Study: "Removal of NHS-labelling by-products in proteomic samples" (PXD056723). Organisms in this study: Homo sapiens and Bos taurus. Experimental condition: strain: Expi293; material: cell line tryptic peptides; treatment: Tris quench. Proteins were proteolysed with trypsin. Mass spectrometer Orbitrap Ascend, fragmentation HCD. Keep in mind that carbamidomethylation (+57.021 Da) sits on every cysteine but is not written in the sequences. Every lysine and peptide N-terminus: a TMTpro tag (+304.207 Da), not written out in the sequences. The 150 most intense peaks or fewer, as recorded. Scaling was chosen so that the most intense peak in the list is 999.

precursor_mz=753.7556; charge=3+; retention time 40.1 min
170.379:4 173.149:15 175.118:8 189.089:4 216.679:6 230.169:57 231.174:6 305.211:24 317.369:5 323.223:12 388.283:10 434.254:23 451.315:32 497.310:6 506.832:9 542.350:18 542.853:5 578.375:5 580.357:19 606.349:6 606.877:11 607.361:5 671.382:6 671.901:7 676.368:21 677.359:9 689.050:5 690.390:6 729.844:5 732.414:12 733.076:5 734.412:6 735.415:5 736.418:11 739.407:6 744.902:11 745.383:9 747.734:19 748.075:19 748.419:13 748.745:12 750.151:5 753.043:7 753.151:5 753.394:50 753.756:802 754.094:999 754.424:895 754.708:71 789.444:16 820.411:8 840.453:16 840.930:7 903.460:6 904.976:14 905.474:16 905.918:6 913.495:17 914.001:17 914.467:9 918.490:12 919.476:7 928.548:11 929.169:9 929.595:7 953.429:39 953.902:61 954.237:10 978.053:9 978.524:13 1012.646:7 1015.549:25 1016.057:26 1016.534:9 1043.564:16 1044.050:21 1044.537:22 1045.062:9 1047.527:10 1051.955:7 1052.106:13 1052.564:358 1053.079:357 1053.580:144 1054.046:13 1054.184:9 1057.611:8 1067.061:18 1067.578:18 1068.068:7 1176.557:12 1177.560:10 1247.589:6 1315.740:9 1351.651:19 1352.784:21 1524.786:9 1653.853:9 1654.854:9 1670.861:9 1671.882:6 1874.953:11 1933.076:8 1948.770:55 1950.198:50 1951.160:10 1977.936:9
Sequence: EGGGAIEEEAKEK
Chance of being right: 0.90
Mods: only the fixed ones
Precursor error: -5.6 ppm
Matched intensity: 61%
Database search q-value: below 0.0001
Protein match: SWI/SNF complex subunit SMARCC2 (SMARCC2, Q8TAQ2)
Order not fixed by the main ion series: G2-A5
Fragment matches:
754.094 → prec+++ isotope
754.424 → prec+++ 2nd isotope
753.756 → prec+++
451.315 → y1
305.211 → cleaved tag
434.254 → b1
676.368 → b5
580.357 → y2
542.350 → y4++
913.495 → y12++
914.001 → y12++ isotope
905.474 → b12++ isotope
840.453 → b11++
789.444 → b6
904.976 → b12++
918.490 → b7
1176.557 → b9
606.877 → y5++
1047.527 → b8
1177.560 → b9 isotope
506.832 → y3++
1012.646 → y3
671.382 → y6++
1247.589 → b10
542.853 → y4++ isotope